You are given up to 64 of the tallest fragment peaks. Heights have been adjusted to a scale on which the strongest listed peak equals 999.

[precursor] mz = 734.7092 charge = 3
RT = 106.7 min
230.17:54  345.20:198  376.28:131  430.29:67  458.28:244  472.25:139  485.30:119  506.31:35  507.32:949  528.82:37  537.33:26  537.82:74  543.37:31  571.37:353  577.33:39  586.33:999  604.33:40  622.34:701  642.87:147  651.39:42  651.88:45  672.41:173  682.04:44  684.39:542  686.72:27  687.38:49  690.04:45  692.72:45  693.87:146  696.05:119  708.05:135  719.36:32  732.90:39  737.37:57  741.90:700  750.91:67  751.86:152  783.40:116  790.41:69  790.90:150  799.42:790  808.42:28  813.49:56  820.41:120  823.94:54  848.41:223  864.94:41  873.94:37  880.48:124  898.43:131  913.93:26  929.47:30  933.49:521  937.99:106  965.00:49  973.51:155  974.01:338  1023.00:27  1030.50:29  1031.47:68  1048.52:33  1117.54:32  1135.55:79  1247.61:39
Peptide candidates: {"[TMT6plex]-DIIEIRSDLT[Phospho]DDMK[TMT6plex]": "99%"}
Modifications: a TMT 6/10/11-plex tag on the N-terminus, phosphorylation on T10 and a TMT 6/10/11-plex tag on K14
Formula: C85[13C]8H159N20[15N]2O34PS
Calculated mass: 2201.1056 Da
Matched intensity: 78%
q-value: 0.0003
Protein's organism: Plasmodium falciparum
Precursor neutral mass: 2201.106 Da
Assigned peaks: b8 2+ at 586.33, y2 at 507.32, b12-H3PO4 2+ at 799.42, y3 at 622.34, b11-H3PO4 2+ at 741.90, b10-H3PO4 2+ at 684.39, y6-H3PO4 at 933.49, b3 at 571.37, b2 at 458.28, b12 2+ at 848.41, b1 at 345.20, y10 2+ at 751.86, b11 2+ at 790.90, b9 2+ at 642.87, internal IRSD at 472.25, y1 at 376.28, y13-H3PO4 2+ at 880.48, y5-H3PO4 at 820.41, b6 2+ at 485.30, y8-H3PO4 at 1135.55, y6 at 1031.47, a2 at 430.29, y4 at 737.37, b5 at 813.49, whole tag at 230.17, y12-H3PO4 2+ at 823.94, b13-H3PO4 2+ at 864.94, y3-H2O at 604.33, b8-H2O 2+ at 577.33, b7 2+ at 528.82, y7-H3PO4 at 1048.52, y4-H2O at 719.36, a3 at 543.37, y13 2+ at 929.47, b13 2+ at 913.93

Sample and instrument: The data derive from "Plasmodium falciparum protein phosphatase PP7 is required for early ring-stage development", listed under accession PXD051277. The biological material was derived from Plasmodium falciparum 3D7. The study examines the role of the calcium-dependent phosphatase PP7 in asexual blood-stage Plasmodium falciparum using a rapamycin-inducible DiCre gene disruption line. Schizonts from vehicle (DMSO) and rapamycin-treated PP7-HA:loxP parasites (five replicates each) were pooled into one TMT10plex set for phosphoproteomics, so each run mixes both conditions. Experimental condition: strain: 3D7 DiCre PP7-HA:loxP; material: schizonts (saponin-lysed parasite pellet); medium: RPMI 1640 with Albumax II in human erythrocytes; extract: SMOAC phosphopeptide enrichment, basic reversed-phase fractionation; tmt channels: vehicle (DMSO) vs rapamycin-induced PP7 disruption, 5 each; fraction: fraction 4. The sample was digested using trypsin. These are CID spectra acquired on Orbitrap Eclipse.